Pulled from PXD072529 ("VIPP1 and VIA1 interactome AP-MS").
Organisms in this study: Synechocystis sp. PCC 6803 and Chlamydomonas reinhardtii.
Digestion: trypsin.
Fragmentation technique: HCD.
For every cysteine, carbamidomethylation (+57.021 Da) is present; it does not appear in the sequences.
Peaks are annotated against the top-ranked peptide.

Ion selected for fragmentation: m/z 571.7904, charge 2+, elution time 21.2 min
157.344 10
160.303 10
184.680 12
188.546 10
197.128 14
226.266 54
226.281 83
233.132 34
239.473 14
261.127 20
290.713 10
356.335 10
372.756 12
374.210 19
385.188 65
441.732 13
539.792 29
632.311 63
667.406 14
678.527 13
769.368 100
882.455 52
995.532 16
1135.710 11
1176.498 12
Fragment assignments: y5+ at 632.31 | y6+ at 769.37 | y6++ at 385.19 | y7+ at 882.46 | y7++ at 441.73 | y8+ at 995.53 | b2+ at 261.13 | b3+ at 374.21 | b2-CH4SO+ at 197.13 | a2+ at 233.13 | prec-CH4SO++ at 539.79
Matches:
#1 M[+15.9949]LIHNQTNR (99%)
Mods: oxidation on M1 | Elemental formula: C46H79N17O15S | Calculated mass: 1141.5662 Da | Precursor mass error: +0.0 ppm | Share of listed intensity explained: 61% | Measured neutral mass: 1141.566 Da | Order not shown by the fragments: N5-R9